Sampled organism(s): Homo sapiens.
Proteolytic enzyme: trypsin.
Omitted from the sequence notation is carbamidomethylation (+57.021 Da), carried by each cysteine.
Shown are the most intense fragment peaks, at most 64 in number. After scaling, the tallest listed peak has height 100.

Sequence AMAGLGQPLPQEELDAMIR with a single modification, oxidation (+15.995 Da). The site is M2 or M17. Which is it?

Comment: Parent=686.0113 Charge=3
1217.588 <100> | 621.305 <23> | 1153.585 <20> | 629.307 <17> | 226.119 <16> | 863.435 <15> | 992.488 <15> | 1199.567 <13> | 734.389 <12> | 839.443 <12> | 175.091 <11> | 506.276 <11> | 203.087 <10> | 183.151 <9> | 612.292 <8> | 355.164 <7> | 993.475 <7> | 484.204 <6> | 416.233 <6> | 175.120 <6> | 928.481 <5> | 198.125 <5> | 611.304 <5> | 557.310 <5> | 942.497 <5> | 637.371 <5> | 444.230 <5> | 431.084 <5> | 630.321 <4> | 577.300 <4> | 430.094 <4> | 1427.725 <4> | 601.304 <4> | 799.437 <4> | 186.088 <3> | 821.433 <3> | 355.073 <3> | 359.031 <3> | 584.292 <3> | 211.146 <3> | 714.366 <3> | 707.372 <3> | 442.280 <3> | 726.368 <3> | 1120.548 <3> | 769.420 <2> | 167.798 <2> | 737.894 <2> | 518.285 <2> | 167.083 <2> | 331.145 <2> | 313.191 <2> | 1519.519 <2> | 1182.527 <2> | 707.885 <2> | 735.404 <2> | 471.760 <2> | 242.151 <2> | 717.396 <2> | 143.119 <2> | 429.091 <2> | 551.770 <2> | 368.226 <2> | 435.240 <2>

With the modification on M17 there is a fit to y5 at 621.305, b7 at 629.307 and y10 at 1217.588; with it on M2 there is not. The peptide is AMAGLGQPLPQEELDAM[Oxidation]IR, with the modification on M17.

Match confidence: 0.99
Annotation: 175.120 -> y1 | 435.240 -> y3 | 506.276 -> y4 | 621.305 -> y5 | 734.389 -> y6 | 863.435 -> y7 | 992.488 -> y8 | 1120.548 -> y9 | 1217.588 -> y10 | 1427.725 -> y12 | 714.366 -> y12 2+ | 203.087 -> b2 | 331.145 -> b4 | 444.230 -> b5 | 629.307 -> b7 | 726.368 -> b8 | 839.443 -> b9 | 442.280 -> y4-CH4SO | 557.310 -> y5-CH4SO | 799.437 -> y7-CH4SO | 928.481 -> y8-CH4SO | 551.770 -> y9-H2O 2+ | 1153.585 -> y10-CH4SO | 1199.567 -> y10-H2O | 611.304 -> b7-H2O | 612.292 -> b7-NH3 | 821.433 -> b9-H2O | 175.091 -> a2 | 416.233 -> a5 | 183.151 -> internal PL-CO | 186.088 -> internal GQ | 198.125 -> internal QP-CO | 211.146 -> internal PL | 226.119 -> internal QP | 242.151 -> internal AGL | 355.164 -> internal PQE | 484.204 -> internal PQEE